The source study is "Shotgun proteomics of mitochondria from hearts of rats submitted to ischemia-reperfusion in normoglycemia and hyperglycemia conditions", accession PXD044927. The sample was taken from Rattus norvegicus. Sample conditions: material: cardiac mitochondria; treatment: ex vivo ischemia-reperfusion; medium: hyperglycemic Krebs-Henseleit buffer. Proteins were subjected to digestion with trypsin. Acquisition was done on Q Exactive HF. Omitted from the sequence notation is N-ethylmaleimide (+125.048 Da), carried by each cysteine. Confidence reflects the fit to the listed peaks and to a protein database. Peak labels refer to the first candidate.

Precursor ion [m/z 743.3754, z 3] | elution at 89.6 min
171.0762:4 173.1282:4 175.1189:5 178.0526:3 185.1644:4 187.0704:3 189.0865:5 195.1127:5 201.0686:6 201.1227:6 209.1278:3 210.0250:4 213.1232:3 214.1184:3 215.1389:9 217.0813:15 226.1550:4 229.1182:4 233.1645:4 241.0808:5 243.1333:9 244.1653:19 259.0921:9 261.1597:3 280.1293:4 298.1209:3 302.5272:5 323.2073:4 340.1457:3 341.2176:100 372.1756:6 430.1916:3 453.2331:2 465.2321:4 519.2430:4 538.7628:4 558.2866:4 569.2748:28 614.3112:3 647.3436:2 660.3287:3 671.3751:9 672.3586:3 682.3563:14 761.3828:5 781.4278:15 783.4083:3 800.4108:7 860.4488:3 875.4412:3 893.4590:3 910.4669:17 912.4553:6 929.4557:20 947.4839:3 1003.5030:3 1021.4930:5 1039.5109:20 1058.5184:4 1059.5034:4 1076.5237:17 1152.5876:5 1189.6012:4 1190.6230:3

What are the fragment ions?
189.0865 = a2, 195.1127 = PP internal, 201.1227 = EV-CO internal, 214.1184 = VN internal, 215.1389 = IE-CO internal, 217.0813 = b2, 226.1550 = y2-H2O, 229.1182 = EV internal, 233.1645 = FL-CO internal, 241.0808 = EE-H2O internal, 243.1333 = IE internal, 244.1653 = y2, 259.0921 = EE internal, 261.1597 = FL internal, 323.2073 = y3-H2O, 341.2176 = y3, 372.1756 = IEE internal, 430.1916 = b4, 465.2321 = b8++, 519.2430 = IEEF internal, 538.7628 = b9++, 558.2866 = b5, 569.2748 = y4, 671.3751 = b6, 682.3563 = y5, 781.4278 = y6, 800.4108 = b7, 910.4669 = y7, 929.4557 = b8, 1021.4930 = y8-H2O, 1039.5109 = y8, 1058.5184 = b9-H2O, 1059.5034 = b9-NH3, 1076.5237 = b9, 1152.5876 = y9, 1189.6012 = b10

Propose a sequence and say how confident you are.
  TDVNKIEEFLEEVLCPPK 99%

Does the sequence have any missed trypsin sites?
1 (after K5).

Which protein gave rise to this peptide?
Chloride intracellular channel protein 4 (Clic4, Q9Z0W7), residues 86 to 103.

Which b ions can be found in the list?
b2, b4, b5, b6, b7, b8, b9 and b10.

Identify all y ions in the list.
y2, y3, y4, y5, y6, y7, y8 and y9.